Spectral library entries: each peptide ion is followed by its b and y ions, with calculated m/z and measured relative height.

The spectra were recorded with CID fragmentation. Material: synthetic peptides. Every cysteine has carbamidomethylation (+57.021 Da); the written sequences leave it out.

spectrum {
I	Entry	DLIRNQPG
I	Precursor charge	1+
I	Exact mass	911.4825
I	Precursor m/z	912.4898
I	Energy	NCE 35
peak_mz Relative label
498.3035 6.0 b4
571.2947 2.0 y5
612.3464 8.0 b5
684.3787 4.0 y6
740.4050 12.0 b6
797.4628 100.0 y7
837.4577 2.0 b7
}

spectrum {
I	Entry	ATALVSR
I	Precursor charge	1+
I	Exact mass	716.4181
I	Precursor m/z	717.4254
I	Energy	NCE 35
peak_mz Relative label
244.1292 27.0 b3
262.1510 14.0 y2
357.2133 100.0 b4
361.2194 15.0 y3
456.2816 57.0 b5
474.3035 27.0 y4
543.3137 17.0 b6
545.3406 21.0 y5
646.3882 4.0 y6
}

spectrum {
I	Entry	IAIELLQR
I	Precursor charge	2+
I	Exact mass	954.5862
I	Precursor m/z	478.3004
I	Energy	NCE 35
peak_mz Relative label
175.1190 9.0 y1
185.1284 32.0 b2
298.2125 14.0 b3
303.1775 25.0 y2
386.2398 70.0 y6^2
416.2616 34.0 y3
421.7584 3.0 y7^2
427.2551 22.0 b4
529.3456 31.0 y4
540.3392 25.0 b5
653.4232 21.0 b6
658.3882 61.0 y5
771.4723 100.0 y6
781.4818 14.0 b7
842.5094 14.0 y7
}

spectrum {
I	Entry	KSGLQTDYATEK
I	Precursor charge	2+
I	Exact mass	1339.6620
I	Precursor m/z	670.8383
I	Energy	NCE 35
peak_mz Relative label
216.1343 2.0 b2
276.1554 6.0 y2
377.2031 14.0 y3
386.2398 9.0 b4
447.2218 2.0 b8^2
448.2402 9.0 y4
514.2984 8.0 b5
533.2642 2.0 b10^2
534.7640 2.0 y9^2
597.7855 6.0 b11^2
606.7908 4.0 y11^2
611.3035 100.0 y5
615.3461 4.0 b6
726.3304 11.0 y6
730.3730 86.0 b7
827.3781 41.0 y7
893.4363 10.0 b8
955.4367 30.0 y8
964.4734 21.0 b9
1065.5211 21.0 b10
1068.5208 6.0 y9
1125.5422 31.0 y10
1194.5637 42.0 b11
1212.5742 93.0 y11
}

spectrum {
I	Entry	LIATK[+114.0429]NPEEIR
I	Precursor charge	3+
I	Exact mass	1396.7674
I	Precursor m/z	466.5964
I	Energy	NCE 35
peak_mz Relative label
227.1754 18.0 b2
288.2030 2.0 y2
298.2125 2.0 b3
322.1741 17.0 y5^2
378.2242 2.0 b6^2
379.1956 3.0 y6^2
399.2602 1.0 b4
417.2456 4.0 y3
491.2718 2.0 b8^2
500.2645 4.0 y7^2
546.2882 2.0 y4
550.7884 5.0 y8^2
555.7931 1.0 b9^2
586.3069 100.0 y9^2
641.3981 1.0 b5
642.8489 4.0 y10^2
643.3409 10.0 y5
755.4410 4.0 b6
757.3839 2.0 y6
}

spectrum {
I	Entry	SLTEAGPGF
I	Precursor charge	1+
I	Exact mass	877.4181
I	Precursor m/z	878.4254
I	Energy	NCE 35
peak_mz Relative label
302.1711 7.3 b3
320.1605 61.0 y3
377.1819 100.0 y4
431.2137 2.4 b4
448.2191 72.0 y5
502.2508 18.3 b5
559.2722 72.0 b6
577.2617 30.5 y6
656.3250 8.5 b7
678.3093 53.7 y7
713.3464 59.8 b8
}

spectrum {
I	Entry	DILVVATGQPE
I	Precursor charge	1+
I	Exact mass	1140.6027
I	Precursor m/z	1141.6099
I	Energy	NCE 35
peak_mz Relative label
441.2708 6.0 b4
540.3392 16.0 b5
602.2780 5.0 y6
611.3763 17.0 b6
701.3464 1.0 y7
712.4240 33.0 b7
769.4454 20.0 b8
800.4149 2.0 y8
897.5040 100.0 b9
994.5568 3.0 b10
1026.5830 1.0 y10
}

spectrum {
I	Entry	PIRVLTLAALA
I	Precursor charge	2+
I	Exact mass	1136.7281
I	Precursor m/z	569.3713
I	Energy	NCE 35
peak_mz Relative label
203.1390 4.0 y2
274.1761 2.0 y3
345.2133 2.0 y4
367.2452 3.0 b3
397.2683 1.0 b7^2
432.7869 12.0 b8^2
468.3055 100.0 b9^2
524.8475 72.0 b10^2
559.3450 2.0 y6
579.3977 4.0 b5
680.4454 7.0 b6
793.5294 6.0 b7
864.5665 8.0 b8
935.6036 40.0 b9
}

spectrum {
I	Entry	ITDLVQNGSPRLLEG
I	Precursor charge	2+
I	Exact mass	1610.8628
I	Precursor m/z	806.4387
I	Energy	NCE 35
peak_mz Relative label
318.1660 3.0 y3
330.1660 8.0 b3
386.2216 1.0 y7^2
414.7323 2.0 y8^2
431.2500 4.0 y4
443.2500 8.0 b4
471.7538 3.0 y9^2
535.7831 2.0 y10^2
542.3184 16.0 b5
585.3173 6.0 y11^2
587.3511 5.0 y5
591.3173 6.0 b11^2
641.8593 8.0 y12^2
647.8593 14.0 b12^2
670.3770 19.0 b6
684.4039 100.0 y6
699.3728 10.0 y13^2
704.4014 33.0 b13^2
749.8966 12.0 y14^2
768.9227 77.0 b14^2
771.4359 22.0 y7
784.4199 37.0 b7
828.4574 30.0 y8
841.4414 5.0 b8
928.4734 30.0 b9
942.5003 29.0 y9
1025.5262 3.0 b10
1070.5588 47.0 y10
1169.6273 13.0 y11
1181.6273 8.0 b11
1282.7114 3.0 y12
1294.7114 5.0 b12
1397.7383 2.0 y13
1407.7954 10.0 b13
}

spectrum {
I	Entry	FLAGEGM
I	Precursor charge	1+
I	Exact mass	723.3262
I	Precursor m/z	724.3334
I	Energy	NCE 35
peak_mz Relative label
207.0798 2.0 y2
261.1598 7.0 b2
332.1969 9.0 b3
336.1224 5.0 y3
389.2183 9.0 b4
393.1439 20.0 y4
464.1810 71.0 y5
518.2609 100.0 b5
575.2824 37.0 b6
577.2650 5.0 y6
}

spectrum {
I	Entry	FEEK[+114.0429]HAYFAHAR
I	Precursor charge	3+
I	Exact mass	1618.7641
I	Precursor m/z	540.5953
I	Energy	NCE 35
peak_mz Relative label
175.1190 5.0 y1
192.1111 4.0 y3^2
227.6297 4.0 y4^2
246.1561 7.0 y2
277.1183 36.0 b2
301.1639 10.0 y5^2
383.2150 41.0 y3
393.1825 9.0 b5^2
406.1609 12.0 b3
418.2141 24.0 y7^2
428.7010 14.0 b6^2
454.2521 50.0 y4
486.7436 37.0 y8^2
510.2327 53.0 b7^2
583.7669 25.0 b8^2
601.3205 66.0 y5
607.8125 39.0 y9^2
619.2855 14.0 b9^2
648.2988 6.0 b4
672.3338 100.0 y10^2
687.8149 10.0 b10^2
723.3335 10.0 b11^2
736.8551 56.0 y11^2
764.3839 29.0 y6
785.3577 9.0 b5
835.4210 14.0 y7
856.3948 5.0 b6
972.4799 6.0 y8
1019.4581 4.0 b7
}

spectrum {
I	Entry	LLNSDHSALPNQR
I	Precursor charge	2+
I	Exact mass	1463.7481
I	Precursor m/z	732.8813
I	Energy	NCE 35
peak_mz Relative label
227.1754 1.0 b2
303.1775 1.0 y2
340.6718 2.0 b6^2
341.2183 2.0 b3
417.2205 2.0 y3
461.7463 7.0 y8^2
514.2732 100.0 y4
543.2773 5.0 b5
562.7758 5.0 y10^2
619.7972 33.0 y11^2
627.3573 26.0 y5
676.3393 12.0 y12^2
680.3362 16.0 b6
698.3944 27.0 y6
767.3682 11.0 b7
785.4265 39.0 y7
838.4053 20.0 b8
922.4854 30.0 y8
951.4894 55.0 b9
1037.5123 8.0 y9
1048.5422 1.0 b10
1124.5443 7.0 y10
1162.5851 1.0 b11
1238.5873 5.0 y11
1290.6437 2.0 b12
}

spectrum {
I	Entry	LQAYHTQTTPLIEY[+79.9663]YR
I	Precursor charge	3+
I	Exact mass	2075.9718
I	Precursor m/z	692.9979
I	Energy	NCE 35
peak_mz Relative label
242.1499 5.0 b2
313.1870 2.0 b3
338.1823 9.0 y2
357.6821 2.0 b6^2
412.1729 5.0 y5^2
421.7114 3.0 b7^2
468.7150 1.0 y6^2
472.2352 6.0 b8^2
476.2504 3.0 b4
517.2413 100.0 y7^2
522.7591 17.0 b9^2
567.7652 15.0 y8^2
571.2855 10.0 b10^2
581.2119 35.0 y3
613.3093 12.0 b5
618.2890 23.0 y9^2
627.8275 28.0 b11^2
682.3183 6.0 y10^2
684.3695 59.0 b12^2
710.2545 19.0 y4
714.3569 3.0 b6
732.8422 5.0 y11^2
748.8908 19.0 b13^2
801.3716 6.0 y12^2
823.3386 36.0 y5
842.4155 4.0 b7
870.4056 2.0 b14^2
882.9033 5.0 y13^2
918.4218 49.0 y14^2
936.4227 6.0 y6
943.4632 9.0 b8
951.9373 5.0 b15^2
982.4511 3.0 y15^2
1033.4755 48.0 y7
1044.5109 48.0 b9
1134.5231 1.0 y8
1141.5636 4.0 b10
1235.5708 1.0 y9
1254.6477 4.0 b11
}

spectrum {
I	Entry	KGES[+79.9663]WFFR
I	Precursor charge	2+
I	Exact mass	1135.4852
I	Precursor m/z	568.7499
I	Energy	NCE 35
peak_mz Relative label
175.1190 25.0 y1
186.1237 8.0 b2
241.5860 4.0 b4^2
315.1663 20.0 b3
322.1874 61.0 y2
328.1712 6.0 y4^2
334.6256 3.0 b5^2
408.1598 3.0 b6^2
411.6704 9.0 y5^2
469.2558 56.0 y3
481.6940 14.0 b7^2
482.1646 33.0 b4
504.7024 21.0 y7^2
655.3351 100.0 y4
668.2440 19.0 b5
815.3124 28.0 b6
822.3334 25.0 y5
951.3760 7.0 y6
962.3808 28.0 b7
1008.3975 58.0 y7
}